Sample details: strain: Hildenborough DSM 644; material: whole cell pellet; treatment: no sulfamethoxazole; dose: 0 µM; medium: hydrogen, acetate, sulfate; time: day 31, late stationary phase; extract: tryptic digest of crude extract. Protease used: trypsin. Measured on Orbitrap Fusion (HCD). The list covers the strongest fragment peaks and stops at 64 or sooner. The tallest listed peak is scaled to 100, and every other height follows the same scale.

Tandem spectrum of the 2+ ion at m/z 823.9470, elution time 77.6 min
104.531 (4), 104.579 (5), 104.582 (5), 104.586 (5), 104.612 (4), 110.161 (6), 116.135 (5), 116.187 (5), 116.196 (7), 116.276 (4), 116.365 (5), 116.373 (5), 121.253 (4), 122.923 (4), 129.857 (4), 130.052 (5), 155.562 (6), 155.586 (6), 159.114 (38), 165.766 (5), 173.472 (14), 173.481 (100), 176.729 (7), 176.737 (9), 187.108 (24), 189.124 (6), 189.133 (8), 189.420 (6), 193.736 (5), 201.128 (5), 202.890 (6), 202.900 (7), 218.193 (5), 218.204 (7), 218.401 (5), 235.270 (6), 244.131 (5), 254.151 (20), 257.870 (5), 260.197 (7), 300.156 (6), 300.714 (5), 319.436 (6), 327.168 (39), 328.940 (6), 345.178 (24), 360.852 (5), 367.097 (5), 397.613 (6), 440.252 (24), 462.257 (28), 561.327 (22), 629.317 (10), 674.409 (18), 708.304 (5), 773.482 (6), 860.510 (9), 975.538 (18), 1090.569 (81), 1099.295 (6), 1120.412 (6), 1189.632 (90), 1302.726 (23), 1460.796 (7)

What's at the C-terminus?
Lysine [K].

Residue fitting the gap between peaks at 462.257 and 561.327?
Peak-to-peak difference 99.070; matches valine (V), residue mass 99.068.

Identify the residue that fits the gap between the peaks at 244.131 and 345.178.
Delta = 101.047; match: threonine (T) (residue mass 101.048).

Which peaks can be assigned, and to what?
y11+ (1189.632), y10+ (1090.569), b4-H2O+ (327.168), a2+ (159.114), y4+ (462.257), b2+ (187.108), b4+ (345.178), b5-H2O+ (440.252), y12+ (1302.726), y5+ (561.327), y6+ (674.409), y9+ (975.538), y8+ (860.510), y2+ (260.197), y14+ (1460.796), y7+ (773.482), b3+ (244.131)

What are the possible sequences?
SVGTIVDDSVIVSDIK [99%]

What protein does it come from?
Transporter, putative (DVU_0766, Q72E13), residues 31 to 46.

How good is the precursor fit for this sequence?
Theory gives m/z 823.9460; the error is then +1.2 ppm.